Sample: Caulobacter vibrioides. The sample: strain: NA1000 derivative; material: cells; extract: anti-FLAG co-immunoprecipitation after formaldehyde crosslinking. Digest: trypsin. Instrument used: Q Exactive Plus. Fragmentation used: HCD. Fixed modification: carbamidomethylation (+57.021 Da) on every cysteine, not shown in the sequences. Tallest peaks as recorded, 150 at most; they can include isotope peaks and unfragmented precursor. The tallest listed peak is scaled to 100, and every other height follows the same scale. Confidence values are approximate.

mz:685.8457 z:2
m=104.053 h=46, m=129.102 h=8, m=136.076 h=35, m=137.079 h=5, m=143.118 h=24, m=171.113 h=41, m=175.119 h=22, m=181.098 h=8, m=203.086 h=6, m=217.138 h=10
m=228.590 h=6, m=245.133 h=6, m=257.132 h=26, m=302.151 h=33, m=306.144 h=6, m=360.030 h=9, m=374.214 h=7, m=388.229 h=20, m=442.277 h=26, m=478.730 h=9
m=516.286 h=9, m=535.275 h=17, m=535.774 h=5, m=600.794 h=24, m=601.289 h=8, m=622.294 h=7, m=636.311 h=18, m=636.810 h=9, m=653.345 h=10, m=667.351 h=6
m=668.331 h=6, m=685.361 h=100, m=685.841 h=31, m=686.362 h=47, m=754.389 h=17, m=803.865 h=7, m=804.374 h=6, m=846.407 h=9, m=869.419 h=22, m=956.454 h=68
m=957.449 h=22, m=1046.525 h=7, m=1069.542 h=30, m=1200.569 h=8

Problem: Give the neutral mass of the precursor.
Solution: 1369.677 Da, which is the difference m/z − 1.00728 multiplied by 2.

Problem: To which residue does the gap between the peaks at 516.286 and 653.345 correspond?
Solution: Peak-to-peak difference 137.059; matches histidine (H), residue mass 137.059.

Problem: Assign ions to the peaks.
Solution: y1 +R 175.119; y4 +AAA 388.229; y5 +Q 516.286; y6 +H 653.345; y7 +T 754.389; y8 +D 869.419; y9 +S 956.454; y9 2+ 478.730; y10 +L 1069.542; y10 2+ 535.275; y11 +M 1200.569; y11 2+ 600.794; y12 2+ +A 636.311; b2 +VA 171.113; b3 +M 302.151; a2 143.118; p 2+ 685.841; int. AM 203.086; int. ML-CO 217.138; int. ML 245.133; M immonium 104.053; y10 2+ M+1 535.774; y12 2+ M+1 636.810

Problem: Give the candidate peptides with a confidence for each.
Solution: VAMLSDTHQAAAR
Confidence: 99%

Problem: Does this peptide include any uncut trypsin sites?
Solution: None.

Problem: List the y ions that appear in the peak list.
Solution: y1, y4, y5, y6, y7, y8, y9, y10, y11 and y12.

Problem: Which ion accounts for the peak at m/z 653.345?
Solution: The ion y6 accounts for m/z 653.345: the last 6 residues (HQAAAR), charge 1+.